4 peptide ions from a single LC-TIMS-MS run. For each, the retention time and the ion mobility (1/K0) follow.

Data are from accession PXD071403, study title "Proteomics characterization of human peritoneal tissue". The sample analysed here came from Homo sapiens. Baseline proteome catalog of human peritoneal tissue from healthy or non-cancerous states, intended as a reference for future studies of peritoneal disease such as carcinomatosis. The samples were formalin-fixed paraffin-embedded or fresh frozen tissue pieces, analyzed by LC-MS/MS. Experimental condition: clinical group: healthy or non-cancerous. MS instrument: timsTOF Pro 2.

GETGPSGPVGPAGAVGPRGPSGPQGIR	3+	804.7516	15.6	0.951
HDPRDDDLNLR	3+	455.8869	8.2	0.760
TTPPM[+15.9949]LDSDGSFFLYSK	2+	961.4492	32.0	1.117
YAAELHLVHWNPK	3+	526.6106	22.8	0.821